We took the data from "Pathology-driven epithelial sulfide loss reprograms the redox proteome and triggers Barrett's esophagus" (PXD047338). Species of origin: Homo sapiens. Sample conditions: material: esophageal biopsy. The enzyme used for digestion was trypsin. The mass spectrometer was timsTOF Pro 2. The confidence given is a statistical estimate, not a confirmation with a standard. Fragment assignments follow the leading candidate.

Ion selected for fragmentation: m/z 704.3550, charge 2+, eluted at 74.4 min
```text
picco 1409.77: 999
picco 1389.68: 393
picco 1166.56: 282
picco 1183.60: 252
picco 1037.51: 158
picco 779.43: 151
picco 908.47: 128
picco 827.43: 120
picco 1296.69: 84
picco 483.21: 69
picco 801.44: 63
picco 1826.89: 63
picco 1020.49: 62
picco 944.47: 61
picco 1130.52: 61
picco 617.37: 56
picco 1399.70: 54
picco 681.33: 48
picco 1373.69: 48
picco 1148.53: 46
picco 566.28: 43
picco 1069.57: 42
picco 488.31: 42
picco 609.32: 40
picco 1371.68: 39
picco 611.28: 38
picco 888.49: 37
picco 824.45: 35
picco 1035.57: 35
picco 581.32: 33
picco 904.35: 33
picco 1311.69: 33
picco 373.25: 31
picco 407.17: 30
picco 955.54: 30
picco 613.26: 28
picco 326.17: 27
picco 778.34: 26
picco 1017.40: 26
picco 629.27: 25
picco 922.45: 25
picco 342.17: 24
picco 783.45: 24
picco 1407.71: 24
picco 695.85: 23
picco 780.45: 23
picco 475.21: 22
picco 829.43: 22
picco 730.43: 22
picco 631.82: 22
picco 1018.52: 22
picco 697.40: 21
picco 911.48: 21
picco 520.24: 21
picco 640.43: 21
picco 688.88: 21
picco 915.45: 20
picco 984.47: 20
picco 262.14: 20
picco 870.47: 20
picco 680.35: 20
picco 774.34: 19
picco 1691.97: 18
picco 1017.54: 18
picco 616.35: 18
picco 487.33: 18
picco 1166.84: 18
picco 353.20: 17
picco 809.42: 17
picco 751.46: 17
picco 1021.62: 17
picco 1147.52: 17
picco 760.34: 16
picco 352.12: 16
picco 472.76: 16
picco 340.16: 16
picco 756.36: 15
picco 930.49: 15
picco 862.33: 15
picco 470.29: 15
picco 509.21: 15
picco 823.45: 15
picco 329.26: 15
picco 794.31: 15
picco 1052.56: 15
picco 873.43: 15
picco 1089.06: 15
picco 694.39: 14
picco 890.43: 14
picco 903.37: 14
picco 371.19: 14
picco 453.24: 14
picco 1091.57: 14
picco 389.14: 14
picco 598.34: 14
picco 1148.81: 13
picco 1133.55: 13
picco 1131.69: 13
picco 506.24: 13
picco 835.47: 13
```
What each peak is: 487.33 is y4, 779.43 is y6, 908.47 is y7, 1037.51 is y8, 1166.56 is y9, 371.19 is b3, 629.27 is b5, 1148.53 is b9, 470.29 is y4-NH3, 598.34 is y5-H2O, 1020.49 is y8-NH3, 631.82 is y10-NH3++, 483.21 is b4-NH3, 611.28 is b5-H2O, 774.34 is b6-H2O, 903.37 is b7-H2O, 904.35 is b7-NH3, 1017.40 is b8-H2O, 695.85 is prec-NH3++, 520.24 is int(YENL)
Potential peptides:
- QLEEEYENLLK: 0.99
Mods: none
Formula: C62H98N14O23
Explained intensity: 24%
Bonds covered: 6 of 10
Protein match: Desmoplakin (DSP, P15924)
Termini: one end was not made by the enzyme
Residues whose order the peaks leave open: Q1-L2, Y6-E7, N8-L9, L10-K11